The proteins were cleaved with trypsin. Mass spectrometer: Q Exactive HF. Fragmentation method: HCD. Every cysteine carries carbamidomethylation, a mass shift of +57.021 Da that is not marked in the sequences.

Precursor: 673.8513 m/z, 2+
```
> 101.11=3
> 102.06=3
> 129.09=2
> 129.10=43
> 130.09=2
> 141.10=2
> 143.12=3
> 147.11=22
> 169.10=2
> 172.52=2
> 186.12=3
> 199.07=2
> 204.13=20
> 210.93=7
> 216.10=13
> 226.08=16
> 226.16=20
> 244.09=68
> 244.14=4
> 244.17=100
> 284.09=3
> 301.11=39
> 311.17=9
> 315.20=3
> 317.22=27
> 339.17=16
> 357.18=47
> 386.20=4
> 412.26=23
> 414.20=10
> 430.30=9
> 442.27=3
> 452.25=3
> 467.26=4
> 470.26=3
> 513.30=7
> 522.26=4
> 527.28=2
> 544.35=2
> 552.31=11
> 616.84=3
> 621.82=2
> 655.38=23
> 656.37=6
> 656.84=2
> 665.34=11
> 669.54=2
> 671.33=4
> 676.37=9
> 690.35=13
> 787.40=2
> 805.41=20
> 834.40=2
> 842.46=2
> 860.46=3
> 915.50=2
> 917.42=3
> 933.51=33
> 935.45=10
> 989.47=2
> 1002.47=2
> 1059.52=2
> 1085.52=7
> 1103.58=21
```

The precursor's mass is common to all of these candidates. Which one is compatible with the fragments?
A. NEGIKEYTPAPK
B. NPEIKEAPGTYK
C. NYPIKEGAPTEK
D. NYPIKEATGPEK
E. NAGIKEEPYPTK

A
For the b and y ions, the match counts are 17 for A, 2 for B, 2 for C, 2 for D and 2 for E.

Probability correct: 99%
Explained peaks:
101.11 immonium K
102.06 immonium E
129.10 y1-H2O+
130.09 y1-NH3+
141.10 PA-CO internal
147.11 y1+
169.10 PA internal
216.10 a2+
226.08 b2-H2O+
226.16 y2-H2O+
244.09 b2+
244.17 y2+
284.09 b3-NH3+
301.11 b3+
315.20 y3+
386.20 a4+
412.26 y4+
414.20 b4+
467.26 y8++
513.30 y5+
522.26 KEYT internal
552.31 y10++
616.84 y11++
665.34 prec-NH3++
671.33 b6+
676.37 y6+
787.40 y7-H2O+
805.41 y7+
834.40 b7+
933.51 y8+
935.45 b8+
1085.52 b10-H2O+